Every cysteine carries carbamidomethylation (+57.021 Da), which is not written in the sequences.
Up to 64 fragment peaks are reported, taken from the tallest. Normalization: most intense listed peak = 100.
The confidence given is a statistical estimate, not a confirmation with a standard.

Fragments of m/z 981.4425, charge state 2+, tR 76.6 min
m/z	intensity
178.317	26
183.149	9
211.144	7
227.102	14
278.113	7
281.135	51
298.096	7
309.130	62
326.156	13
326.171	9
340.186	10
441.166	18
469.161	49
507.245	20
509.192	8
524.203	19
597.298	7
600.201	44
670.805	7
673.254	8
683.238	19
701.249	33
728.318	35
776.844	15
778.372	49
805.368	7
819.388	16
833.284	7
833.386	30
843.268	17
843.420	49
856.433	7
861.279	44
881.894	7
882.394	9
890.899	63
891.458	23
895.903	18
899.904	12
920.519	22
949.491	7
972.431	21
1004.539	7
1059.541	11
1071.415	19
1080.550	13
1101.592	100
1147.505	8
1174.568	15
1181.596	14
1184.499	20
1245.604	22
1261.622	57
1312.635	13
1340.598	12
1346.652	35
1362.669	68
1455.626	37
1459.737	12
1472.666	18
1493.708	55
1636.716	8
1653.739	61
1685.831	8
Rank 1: GGGHCMTCPIIRDPIDY
Reliability: very strong, 99%
Modifications: only the fixed ones
Calculated monoisotopic mass: 1960.8594 Da
Error: +5.6 ppm
Share of listed intensity explained: 74%
Cleavages seen: 14 of 16
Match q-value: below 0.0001
Marked peaks:
- y9, 1101.59
- y11, 1362.67
- b16++, 890.90
- b4, 309.13
- y13, 1653.74
- y10, 1261.62
- y12, 1493.71
- a4, 281.14
- b5, 469.16
- y6, 778.37
- b6, 600.20
- b8, 861.28
- b13, 1455.63
- b13++, 728.32
- b7, 701.25
- b15++, 833.39
- y7, 891.46
- p-H2O++, 972.43
- y4, 507.25
- b11, 1184.50
- b7-H2O, 683.24
- b10, 1071.42
- y14++, 895.90
- a5, 441.17
- b8-H2O, 843.27
- b14++, 776.84
- b12, 1340.60
- b16-NH3++, 882.39
- internal PI-CO, 183.15
- internal DPI, 326.17
- y13-NH3, 1636.72
- a7, 673.25
- a8, 833.28
- y8, 1004.54
- internal HC, 298.10
- b16-H2O++, 881.89
- b12++, 670.81
- internal PI, 211.14

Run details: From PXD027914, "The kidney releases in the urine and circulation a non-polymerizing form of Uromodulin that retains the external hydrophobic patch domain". Recorded for this sample: organism: Homo sapiens; method: Orbitrap Fusion Lumos, trypsin digest, EThcD. Digestion was done with trypsin. Frag. method: HCD.